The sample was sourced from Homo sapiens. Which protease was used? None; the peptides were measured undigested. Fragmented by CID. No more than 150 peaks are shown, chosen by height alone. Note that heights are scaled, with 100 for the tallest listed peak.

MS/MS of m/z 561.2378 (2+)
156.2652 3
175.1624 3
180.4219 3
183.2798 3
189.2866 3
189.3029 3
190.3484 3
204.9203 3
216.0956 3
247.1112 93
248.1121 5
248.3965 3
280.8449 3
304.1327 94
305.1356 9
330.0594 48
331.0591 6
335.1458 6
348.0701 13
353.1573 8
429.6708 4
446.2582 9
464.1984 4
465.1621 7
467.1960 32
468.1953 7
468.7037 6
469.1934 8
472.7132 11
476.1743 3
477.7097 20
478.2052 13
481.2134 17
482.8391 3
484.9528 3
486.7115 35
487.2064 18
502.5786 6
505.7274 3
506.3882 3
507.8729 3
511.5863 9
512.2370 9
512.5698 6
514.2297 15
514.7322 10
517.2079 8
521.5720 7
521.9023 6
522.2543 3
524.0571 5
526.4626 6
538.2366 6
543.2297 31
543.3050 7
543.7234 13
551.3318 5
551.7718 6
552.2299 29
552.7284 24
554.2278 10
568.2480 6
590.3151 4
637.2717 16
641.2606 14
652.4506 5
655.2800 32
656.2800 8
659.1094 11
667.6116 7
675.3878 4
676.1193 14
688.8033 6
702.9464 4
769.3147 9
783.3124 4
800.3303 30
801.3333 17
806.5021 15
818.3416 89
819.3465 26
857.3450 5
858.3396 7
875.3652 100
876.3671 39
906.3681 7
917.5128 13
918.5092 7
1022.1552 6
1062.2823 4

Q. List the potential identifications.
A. SQHQSSYGPM
Conf.: 99%

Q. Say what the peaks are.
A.
b2: 216.0956
y2: 247.1112
y2+i: 248.1121
y3: 304.1327
y3+i: 305.1356
b3-H2O: 335.1458
b3: 353.1573
b8-NH3^2: 429.6708
y4: 467.1960
y4+i: 468.1953
b9-H2O^2: 477.7097
b4: 481.2134
b9^2: 486.7115
p-H2O^2: 552.2299
p-H2O^2+i: 552.7284
y5: 554.2278
b5: 568.2480
b6-H2O: 637.2717
y6: 641.2606
b6: 655.2800
b6+i: 656.2800
y7: 769.3147
b7-H2O: 800.3303
b7-H2O+i: 801.3333
b7: 818.3416
b7+i: 819.3465
b8-NH3: 858.3396
b8: 875.3652
b8+i: 876.3671